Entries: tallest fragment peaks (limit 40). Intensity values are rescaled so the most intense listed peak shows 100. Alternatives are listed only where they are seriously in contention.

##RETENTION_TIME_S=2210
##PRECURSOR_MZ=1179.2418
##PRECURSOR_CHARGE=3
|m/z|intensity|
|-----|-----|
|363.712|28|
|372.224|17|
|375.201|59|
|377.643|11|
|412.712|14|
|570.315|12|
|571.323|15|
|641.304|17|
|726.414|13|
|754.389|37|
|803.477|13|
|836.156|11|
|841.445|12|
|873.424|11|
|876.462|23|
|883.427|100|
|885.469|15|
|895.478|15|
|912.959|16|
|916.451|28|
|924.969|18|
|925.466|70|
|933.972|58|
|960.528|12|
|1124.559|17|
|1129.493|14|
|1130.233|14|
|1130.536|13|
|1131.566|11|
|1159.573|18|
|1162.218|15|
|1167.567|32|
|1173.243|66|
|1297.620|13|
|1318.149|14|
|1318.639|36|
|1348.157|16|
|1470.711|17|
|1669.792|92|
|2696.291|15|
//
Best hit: EARGRRDGQALQNWLDAEQIVMDEIHEARE
Assignment confidence: 90%
Close rivals: -
Elemental formula: C147H235N49O51S | Calculated mass: 3534.7022 Da | Error: +0.4 ppm | Explained intensity: 68% | Backbone bonds with an ion: 10 of 29 | Source protein: DUF2934 domain-containing protein (NITMOv2_3827, A0A0K2GGZ9) | Observed mass: 3534.704 Da | Order not fixed by the main ion series: E1-R5, G8-L15, A17-V21, M22-D23, H26-E27, A28-E30
Interpreted peaks: b6++ 363.712; y3 375.201; b7-NH3++ 412.712; b5 570.315; y5 641.304; b6 726.414; y6 754.389; b7 841.445; b15++ 876.462; y7 883.427; b16-H2O++ 924.969; b16-NH3++ 925.466; b16++ 933.972; y9 1129.493; precursor-H2O+++ 1173.243; b23-H2O++ 1318.149; b23-NH3++ 1318.639; y23++ 1348.157; y14 1669.792

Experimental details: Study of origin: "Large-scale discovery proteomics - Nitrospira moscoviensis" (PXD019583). Derived from Nitrospira moscoviensis. Experimental condition: strain: M-1; genome: NZ_CP011801.1; material: cells; medium: NOB mineral salts medium with nitrite; setting: membrane bioreactor, steady state; extract: membrane protein fraction (DDM solubilised). The digestion used chymotrypsin. Mass spectrometer: Q Exactive.